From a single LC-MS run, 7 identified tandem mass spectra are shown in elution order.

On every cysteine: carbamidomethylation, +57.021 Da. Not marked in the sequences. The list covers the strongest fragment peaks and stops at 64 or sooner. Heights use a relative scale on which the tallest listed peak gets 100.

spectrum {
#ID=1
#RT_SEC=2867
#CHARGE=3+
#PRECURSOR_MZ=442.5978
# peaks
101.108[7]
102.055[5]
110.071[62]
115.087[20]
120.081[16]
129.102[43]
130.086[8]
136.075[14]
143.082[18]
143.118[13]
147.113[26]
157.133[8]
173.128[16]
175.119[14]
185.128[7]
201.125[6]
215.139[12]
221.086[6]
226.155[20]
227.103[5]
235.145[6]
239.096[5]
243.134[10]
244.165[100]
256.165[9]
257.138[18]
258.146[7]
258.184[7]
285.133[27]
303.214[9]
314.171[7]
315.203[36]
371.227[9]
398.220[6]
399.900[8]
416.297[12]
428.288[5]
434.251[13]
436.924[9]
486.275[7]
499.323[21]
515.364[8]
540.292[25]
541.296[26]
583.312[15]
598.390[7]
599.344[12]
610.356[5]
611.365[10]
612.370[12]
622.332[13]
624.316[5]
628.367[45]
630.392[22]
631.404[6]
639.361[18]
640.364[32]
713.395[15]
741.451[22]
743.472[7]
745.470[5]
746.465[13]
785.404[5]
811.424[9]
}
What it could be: {"KPEEVIDVIKR": 0.99}
Identified fragments:
101.11 a1
102.06 imm E
175.12 y1
226.16 b2
258.18 y4++
303.21 y2
399.90 y10+++
416.30 y3
436.92 precursor-NH3+++
515.36 y4
583.31 b5
599.34 y10++
630.39 y5
743.47 y6
811.42 b7
Further peaks fit a co-eluting peptide: HFLAAVPK/2 at m/z 441.76, with y1 147.11, y2 244.17, b2 285.13, b3 398.22, b5 540.29, y6 598.39, b6 639.36

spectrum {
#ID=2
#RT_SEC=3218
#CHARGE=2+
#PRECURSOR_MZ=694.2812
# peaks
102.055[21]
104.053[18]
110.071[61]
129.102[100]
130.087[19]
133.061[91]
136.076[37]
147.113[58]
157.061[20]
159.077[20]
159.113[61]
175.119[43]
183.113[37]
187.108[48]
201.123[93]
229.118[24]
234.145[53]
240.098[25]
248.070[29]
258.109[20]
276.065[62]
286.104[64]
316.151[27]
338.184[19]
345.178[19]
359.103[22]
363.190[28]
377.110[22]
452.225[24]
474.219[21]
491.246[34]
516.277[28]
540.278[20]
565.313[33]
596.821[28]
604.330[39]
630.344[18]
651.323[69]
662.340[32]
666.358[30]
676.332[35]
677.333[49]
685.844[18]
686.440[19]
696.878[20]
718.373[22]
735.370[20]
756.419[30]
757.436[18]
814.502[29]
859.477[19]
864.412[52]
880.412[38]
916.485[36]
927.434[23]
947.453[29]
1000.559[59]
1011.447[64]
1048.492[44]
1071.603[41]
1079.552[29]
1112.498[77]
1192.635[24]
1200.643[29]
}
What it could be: {"DCTM(ox)EMLQESK": 0.95, "DCTMEM(ox)LQESK": 0.05}
Identified fragments (first sequence):
102.06 imm E
104.05 imm M
129.10 y1-H2O
130.09 y1-NH3
147.11 y1
234.15 y2
248.07 a2
276.07 b2
345.18 y3-H2O
359.10 b3-H2O
363.19 y3
377.11 b3
474.22 y4-NH3
491.25 y4
604.33 y5
735.37 y6
864.41 y7
947.45 y8-CH4SO
1011.45 y8
1048.49 y9-CH4SO
1112.50 y9

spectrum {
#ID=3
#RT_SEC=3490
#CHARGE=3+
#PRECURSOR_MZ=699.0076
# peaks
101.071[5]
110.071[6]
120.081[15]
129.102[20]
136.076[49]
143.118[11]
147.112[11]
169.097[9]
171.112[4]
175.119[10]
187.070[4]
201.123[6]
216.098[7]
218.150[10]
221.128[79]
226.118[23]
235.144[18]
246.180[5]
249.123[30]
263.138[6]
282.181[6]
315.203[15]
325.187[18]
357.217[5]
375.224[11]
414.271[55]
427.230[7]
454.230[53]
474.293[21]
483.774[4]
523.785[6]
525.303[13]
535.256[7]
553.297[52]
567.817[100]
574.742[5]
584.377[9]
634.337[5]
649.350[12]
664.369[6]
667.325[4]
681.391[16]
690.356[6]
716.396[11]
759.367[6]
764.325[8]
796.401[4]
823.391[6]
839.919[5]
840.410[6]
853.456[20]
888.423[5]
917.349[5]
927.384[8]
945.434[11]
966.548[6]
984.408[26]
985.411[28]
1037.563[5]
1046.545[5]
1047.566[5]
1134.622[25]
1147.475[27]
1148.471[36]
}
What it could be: {"GILLHQGESNTGEEEWPAK": 0.90}
Identified fragments:
101.07 imm Q
110.07 imm H
129.10 y1-H2O
143.12 a2
147.11 y1
171.11 b2
201.12 y2-NH3
218.15 y2
315.20 y3
759.37 y6
945.43 y8
Further peaks fit a co-eluting peptide: TFYGYNDMADAK/2 at m/z 698.30, with b2 249.12, y5 535.26, y7 764.33, y8 927.38, y9 984.41, y10 1147.48

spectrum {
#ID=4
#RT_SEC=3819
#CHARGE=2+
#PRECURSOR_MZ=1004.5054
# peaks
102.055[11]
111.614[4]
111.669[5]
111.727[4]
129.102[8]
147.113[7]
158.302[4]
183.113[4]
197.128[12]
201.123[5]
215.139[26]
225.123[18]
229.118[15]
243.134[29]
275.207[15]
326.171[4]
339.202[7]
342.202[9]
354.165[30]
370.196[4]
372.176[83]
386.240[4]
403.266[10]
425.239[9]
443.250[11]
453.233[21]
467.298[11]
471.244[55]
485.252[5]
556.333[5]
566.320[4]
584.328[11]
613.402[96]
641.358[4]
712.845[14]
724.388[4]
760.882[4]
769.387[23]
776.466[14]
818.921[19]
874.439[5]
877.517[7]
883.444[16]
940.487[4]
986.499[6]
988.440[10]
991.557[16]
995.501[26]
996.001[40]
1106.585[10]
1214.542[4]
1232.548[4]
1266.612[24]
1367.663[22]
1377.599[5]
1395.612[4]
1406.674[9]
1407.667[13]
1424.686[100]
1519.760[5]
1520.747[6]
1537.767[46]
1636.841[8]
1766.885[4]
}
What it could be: {"EIEVLGTCDNTYPLQKK": 0.99}
Identified fragments:
102.06 a1
129.10 y1-H2O
147.11 y1
201.12 int EV-CO
215.14 a2
225.12 b2-H2O
229.12 int EV
243.13 b2
275.21 y2
339.20 int PLQ
342.20 int IEV
354.17 b3-H2O
372.18 b3
386.24 y3-NH3
403.27 y3
443.25 a4
453.23 b4-H2O
467.30 int PLQK
471.24 b4
556.33 a5
566.32 b5-H2O
584.33 b5
613.40 y5
712.85 y12++
724.39 b7-H2O
769.39 y13++
776.47 y6
818.92 y14++
874.44 y15-H2O++
877.52 y7
883.44 y15++
991.56 y8
995.50 precursor-H2O++
996.00 precursor-NH3++
1106.59 y9
1214.54 b11-H2O
1232.55 b11
1266.61 y10
1367.66 y11
1377.60 b12-H2O
1395.61 b12
1406.67 y12-H2O
1407.67 y12-NH3
1424.69 y12
1519.76 y13-H2O
1520.75 y13-NH3
1537.77 y13
1636.84 y14

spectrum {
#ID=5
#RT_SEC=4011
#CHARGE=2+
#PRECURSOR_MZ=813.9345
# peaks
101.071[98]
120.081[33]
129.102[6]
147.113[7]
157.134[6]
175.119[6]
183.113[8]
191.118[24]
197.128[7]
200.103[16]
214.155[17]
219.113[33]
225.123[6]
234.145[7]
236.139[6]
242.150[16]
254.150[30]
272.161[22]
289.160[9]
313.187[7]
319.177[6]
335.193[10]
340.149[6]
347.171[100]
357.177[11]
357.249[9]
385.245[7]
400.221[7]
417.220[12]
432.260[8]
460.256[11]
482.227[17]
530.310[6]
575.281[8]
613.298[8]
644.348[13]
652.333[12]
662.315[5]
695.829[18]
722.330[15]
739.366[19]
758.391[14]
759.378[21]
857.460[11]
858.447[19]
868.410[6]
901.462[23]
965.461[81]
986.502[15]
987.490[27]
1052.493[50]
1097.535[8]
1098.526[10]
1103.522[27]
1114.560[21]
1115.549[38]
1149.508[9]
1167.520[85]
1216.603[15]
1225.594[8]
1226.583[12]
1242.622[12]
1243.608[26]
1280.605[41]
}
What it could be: {"ISALQQEVNNLQNR": 0.99}
Identified fragments:
101.07 imm Q
175.12 y1
183.11 b2-H2O
254.15 b3-H2O
272.16 b3
289.16 y2
357.25 a4
385.25 b4
417.22 y3
530.31 y4
613.30 y10-NH3++
644.35 y5
758.39 y6
857.46 y7
986.50 y8
1097.54 y9-NH3
1114.56 y9
1225.59 y10-NH3
1242.62 y10
Further peaks fit a co-eluting peptide: FAQIDSPESGIM(ox)TSK/2 at m/z 813.89, with y1 147.11, b2 219.11, y2 234.15, y3 335.19, b3 347.17, b4 460.26, y4 482.23, b5 575.28, y6 652.33, b6 662.32, y7 739.37, y8 868.41, y9 965.46, y10 1052.49, y11 1167.52, y12 1280.61

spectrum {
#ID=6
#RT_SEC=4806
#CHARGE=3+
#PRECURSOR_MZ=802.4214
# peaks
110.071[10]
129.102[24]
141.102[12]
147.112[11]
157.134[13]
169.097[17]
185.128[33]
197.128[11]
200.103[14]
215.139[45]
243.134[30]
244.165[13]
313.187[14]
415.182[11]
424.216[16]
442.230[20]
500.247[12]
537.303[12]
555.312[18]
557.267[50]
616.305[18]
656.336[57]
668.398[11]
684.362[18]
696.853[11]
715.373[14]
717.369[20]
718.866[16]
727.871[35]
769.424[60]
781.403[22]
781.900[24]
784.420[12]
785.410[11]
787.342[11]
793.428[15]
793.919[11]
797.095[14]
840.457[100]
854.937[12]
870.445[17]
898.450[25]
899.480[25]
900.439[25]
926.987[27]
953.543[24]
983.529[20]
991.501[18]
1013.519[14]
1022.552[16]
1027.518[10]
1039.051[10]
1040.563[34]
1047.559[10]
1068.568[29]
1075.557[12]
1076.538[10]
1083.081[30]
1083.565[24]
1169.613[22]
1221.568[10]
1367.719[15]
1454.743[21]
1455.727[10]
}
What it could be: {"LAAPASVSFPADEHIAIVGPNGSGK": 0.90}
Identified fragments:
110.07 imm H
129.10 y1-H2O
147.11 y1
157.13 a2
185.13 b2
616.31 y7
715.37 y8
717.37 y22+++
781.40 y16++
781.90 y16++ isotope
854.94 y17++
898.45 y18++
991.50 y20++
1075.56 y22++

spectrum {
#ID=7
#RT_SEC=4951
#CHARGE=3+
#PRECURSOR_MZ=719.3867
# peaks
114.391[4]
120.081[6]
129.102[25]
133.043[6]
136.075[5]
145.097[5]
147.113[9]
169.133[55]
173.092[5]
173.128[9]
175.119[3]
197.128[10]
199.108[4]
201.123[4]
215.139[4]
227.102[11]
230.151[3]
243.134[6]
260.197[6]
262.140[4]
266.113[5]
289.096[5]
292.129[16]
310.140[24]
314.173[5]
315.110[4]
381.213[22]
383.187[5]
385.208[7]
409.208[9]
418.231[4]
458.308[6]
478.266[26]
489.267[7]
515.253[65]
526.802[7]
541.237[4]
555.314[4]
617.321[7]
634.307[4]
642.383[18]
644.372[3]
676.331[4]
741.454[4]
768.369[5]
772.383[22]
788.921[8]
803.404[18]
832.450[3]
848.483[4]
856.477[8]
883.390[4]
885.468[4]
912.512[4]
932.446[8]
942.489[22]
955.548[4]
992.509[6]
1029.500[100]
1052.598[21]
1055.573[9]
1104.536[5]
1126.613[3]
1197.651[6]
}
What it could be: {"ATCQSDVTKLPVDVPGIDIK": 0.90}
Identified fragments:
129.10 y1-H2O
133.04 imm C(cam)
145.10 a2
147.11 y1
173.09 b2
260.20 y2
315.11 b3-H2O
526.80 y10++
642.38 y6
741.45 y7
848.48 y16++
856.48 y8
912.51 y17++
955.55 y9
1052.60 y10
1104.54 b10

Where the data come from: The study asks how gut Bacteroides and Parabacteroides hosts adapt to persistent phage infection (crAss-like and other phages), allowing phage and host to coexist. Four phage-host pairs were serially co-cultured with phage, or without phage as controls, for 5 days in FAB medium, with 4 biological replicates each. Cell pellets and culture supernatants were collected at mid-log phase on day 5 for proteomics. The protease here was trypsin. Fragmentation: HCD; instrument: Orbitrap Exploris 480.